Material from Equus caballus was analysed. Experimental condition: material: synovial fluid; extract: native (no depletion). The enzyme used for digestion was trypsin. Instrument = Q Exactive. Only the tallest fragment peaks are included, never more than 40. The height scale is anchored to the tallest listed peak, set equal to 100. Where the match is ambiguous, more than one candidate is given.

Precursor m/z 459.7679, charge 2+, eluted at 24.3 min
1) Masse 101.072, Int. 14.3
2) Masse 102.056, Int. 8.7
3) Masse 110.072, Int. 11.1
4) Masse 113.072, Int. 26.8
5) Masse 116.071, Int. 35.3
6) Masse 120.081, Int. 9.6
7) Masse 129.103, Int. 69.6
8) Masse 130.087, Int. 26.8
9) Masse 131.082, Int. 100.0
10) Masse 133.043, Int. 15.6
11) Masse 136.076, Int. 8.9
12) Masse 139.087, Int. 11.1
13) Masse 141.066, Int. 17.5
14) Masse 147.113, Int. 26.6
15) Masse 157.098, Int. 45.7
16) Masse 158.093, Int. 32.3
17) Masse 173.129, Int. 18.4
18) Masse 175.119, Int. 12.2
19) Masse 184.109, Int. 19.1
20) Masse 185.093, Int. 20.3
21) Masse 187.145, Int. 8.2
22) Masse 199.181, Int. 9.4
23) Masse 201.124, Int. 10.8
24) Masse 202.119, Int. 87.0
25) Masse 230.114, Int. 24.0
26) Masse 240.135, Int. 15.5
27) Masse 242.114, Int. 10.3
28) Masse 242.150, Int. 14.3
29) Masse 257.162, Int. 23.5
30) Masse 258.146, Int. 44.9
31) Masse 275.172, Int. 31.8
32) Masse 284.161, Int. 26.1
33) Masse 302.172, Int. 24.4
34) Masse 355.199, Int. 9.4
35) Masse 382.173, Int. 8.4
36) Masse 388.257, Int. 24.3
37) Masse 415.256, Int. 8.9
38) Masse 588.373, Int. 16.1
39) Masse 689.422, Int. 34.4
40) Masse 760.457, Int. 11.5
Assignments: 147.113 y1 | 275.172 y2 | 388.257 y3 | 588.373 y5 | 689.422 y6 | 760.457 y7 | 230.114 b2 | 129.103 y1-H2O | 130.087 y1-NH3 | 257.162 y2-H2O | 258.146 y2-NH3 | 131.082 a1 | 202.119 a2 | 173.129 int(SL-CO) | 201.124 int(SL) | 242.150 int(LQ) | 284.161 int(TSL-H2O) | 302.172 int(TSL) | 415.256 int(TSLL) | 101.072 Q immonium
Likeliest peptide: [Carbamidomethyl]-TATSLLQK
Match probability: 85%
Competing matches: another sequence or form (confidence 15%)
PTMs: carbamidomethylation on the N-terminus | Calculated mass: 917.5182 Da | Bond coverage: 6 of 7 | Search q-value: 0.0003 | Stretches of unproven order: S4-L5